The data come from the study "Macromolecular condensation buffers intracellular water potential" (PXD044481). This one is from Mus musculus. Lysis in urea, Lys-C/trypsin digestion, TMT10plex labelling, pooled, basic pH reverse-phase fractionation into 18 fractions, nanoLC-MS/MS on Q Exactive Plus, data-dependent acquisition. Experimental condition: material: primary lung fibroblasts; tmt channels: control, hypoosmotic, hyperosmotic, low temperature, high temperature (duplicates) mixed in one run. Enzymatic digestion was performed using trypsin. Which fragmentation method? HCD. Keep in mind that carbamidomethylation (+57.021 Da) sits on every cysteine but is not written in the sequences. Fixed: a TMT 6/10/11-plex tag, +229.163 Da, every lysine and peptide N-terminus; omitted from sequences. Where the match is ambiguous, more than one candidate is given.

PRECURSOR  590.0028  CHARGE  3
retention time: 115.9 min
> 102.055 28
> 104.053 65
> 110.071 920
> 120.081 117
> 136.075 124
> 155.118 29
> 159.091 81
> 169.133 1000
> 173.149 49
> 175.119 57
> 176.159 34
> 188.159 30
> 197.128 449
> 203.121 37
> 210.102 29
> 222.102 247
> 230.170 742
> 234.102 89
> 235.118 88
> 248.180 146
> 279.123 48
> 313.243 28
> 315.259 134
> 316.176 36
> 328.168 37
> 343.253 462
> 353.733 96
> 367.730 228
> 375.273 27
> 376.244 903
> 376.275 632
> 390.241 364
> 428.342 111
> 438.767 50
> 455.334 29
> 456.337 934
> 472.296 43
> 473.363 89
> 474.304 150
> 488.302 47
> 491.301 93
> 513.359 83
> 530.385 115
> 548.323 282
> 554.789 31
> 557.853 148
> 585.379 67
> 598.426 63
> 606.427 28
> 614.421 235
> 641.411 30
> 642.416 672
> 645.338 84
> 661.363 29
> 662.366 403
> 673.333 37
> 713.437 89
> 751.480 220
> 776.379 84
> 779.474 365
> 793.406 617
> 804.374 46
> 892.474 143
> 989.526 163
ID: LLWHPVMNGDK
Est. probability: 99%
Molecular formula: C76[13C]8H132N18[15N]2O19S; Monoisotopic mass: 1766.9907 Da; Mass error: -2.4 ppm; Share of listed intensity explained: 74%; Bond coverage: 10 of 10; Protein match: Myoferlin (Myof, Q69ZN7); Organism: Mus musculus; Neutral mass: 1766.987 Da; Stretches of unproven order: none
Peak assignments:
376.275 → y1
491.301 → y2
548.323 → y3
662.366 → y4
793.406 → y5
892.474 → y6
989.526 → y7
343.253 → b1
456.337 → b2
642.416 → b3
779.474 → b4
390.241 → b4(2+)
438.767 → b5(2+)
488.302 → b6(2+)
645.338 → y4-NH3
776.379 → y5-NH3
554.789 → y8-H2O(2+)
315.259 → a1
428.342 → a2
614.421 → a3
751.480 → a4
169.133 → internal PV-CO
197.128 → internal PV
235.118 → internal HP
328.168 → internal PVM
104.053 → imm. M
110.071 → imm. H
159.091 → imm. W
230.170 → cleaved tag